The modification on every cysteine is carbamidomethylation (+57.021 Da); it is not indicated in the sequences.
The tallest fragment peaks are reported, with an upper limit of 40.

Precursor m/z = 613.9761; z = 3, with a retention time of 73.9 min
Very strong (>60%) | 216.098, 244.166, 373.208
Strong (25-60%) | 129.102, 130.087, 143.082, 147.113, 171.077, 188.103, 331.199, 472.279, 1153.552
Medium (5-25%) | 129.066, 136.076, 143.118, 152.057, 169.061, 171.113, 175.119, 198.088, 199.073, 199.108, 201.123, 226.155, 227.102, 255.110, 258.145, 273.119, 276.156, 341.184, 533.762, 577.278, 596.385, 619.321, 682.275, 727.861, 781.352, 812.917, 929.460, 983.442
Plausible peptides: {"NTGISTISHNVEDVPEK": "99%"}
Chemical formula: C77H126N22O30 | Calculated mass: 1838.9010 Da | Precursor mass error: +3.0 ppm | Explained intensity: 65% | Backbone bonds with an ion: 10 of 16 | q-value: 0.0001 | Protein: Major facilitator superfamily (MFS) profile domain-containing protein (mfsc-1, D1MN75) | Protein's organism: Caenorhabditis elegans | Neutral mass: 1838.906 Da | Order not fixed by the main ion series: N1-T2, S5-I7, N10-D13
Peak annotations: {"y1-H2O": 129.102, "y1-NH3": 130.087, "int(GI-CO)": 143.118, "y1": 147.113, "int(GI)": 171.113, "a2": 188.103, "b2-H2O": 198.088, "b2-NH3": 199.073, "int(PE-CO)": 199.108, "int(IS)": 201.123, "b2": 216.098, "int(PE)": 227.102, "b3-H2O": 255.110, "y2-H2O": 258.145, "b3": 273.119, "y2": 276.156, "y3": 373.208, "y4": 472.279, "y9 2+": 533.762, "y10 2+": 577.278, "y13 2+": 727.861, "y15 2+": 812.917, "y8": 929.460, "y10": 1153.552}

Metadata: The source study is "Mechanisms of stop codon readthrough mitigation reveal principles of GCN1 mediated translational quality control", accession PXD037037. The study's record names Caenorhabditis elegans and Homo sapiens. The proteins underwent trypsin digestion. Mass spectrometer: Q Exactive HF. Fragmentation method: HCD.